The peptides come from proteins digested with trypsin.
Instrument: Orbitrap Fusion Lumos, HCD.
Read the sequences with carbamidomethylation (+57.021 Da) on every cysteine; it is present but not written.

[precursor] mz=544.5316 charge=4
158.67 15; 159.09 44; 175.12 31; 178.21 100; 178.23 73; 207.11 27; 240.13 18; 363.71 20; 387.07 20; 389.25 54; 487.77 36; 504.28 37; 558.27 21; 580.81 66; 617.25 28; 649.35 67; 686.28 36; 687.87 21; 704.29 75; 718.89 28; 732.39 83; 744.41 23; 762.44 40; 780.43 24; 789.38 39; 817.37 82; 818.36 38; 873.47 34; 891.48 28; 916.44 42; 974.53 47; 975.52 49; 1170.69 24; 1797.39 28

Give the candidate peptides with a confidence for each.
RTEDDSLVVWK[GG]EVDLTR - 99%

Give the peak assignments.
159.09 -> immonium W, 175.12 -> y1, 389.25 -> y3, 487.77 -> y7++, 504.28 -> y4, 558.27 -> int(WK[GG]E), 580.81 -> y8++, 617.25 -> b5, 686.28 -> b6-H2O, 704.29 -> b6, 732.39 -> y6, 789.38 -> a7, 817.37 -> b7, 916.44 -> b8, 974.53 -> y7, 975.52 -> y7 M+1

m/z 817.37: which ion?
The m/z 817.37 peak is b7, meaning the first 7 residues (RTEDDSL), charge 1+.

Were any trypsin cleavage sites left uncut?
1: after R1.